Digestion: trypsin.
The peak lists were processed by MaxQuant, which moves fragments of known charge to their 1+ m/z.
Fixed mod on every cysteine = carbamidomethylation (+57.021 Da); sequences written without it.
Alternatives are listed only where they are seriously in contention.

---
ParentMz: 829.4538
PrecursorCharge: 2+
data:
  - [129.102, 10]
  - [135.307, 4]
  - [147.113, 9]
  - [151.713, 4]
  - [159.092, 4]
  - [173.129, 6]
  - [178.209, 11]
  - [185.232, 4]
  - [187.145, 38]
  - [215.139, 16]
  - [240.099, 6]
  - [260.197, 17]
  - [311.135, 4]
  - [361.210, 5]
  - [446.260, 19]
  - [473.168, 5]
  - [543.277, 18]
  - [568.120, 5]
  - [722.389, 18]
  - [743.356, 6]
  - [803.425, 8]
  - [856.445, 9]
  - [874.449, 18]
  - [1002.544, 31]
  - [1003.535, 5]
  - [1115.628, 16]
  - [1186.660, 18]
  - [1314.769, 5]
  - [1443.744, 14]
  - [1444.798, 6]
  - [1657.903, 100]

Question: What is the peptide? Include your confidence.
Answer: TIEQAIKAEIDGELK, secure, 99%

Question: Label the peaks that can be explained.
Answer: y1-H2O (129.102) | y1 (147.113) | a2 (187.145) | b2 (215.139) | y2 (260.197) | y4 (446.260) | b5 (543.277) | y13^2+ (722.389) | y8-H2O (856.445) | y8 (874.449) | y9 (1002.544) | y10 (1115.628) | y11 (1186.660) | precursor (1657.903)

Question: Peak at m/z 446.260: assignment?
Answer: The m/z 446.260 peak is y4, meaning the last 4 residues (GELK), charge 1+.

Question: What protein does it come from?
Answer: Annexin (SFRICE_029942, A0A2H1W009, Spodoptera frugiperda), residues 220 to 234; the same sequence is also encoded elsewhere (other genes: 2).

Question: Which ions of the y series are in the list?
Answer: y1, y2, y4, y8, y9, y10, y11 and y13.

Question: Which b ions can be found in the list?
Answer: b2 and b5.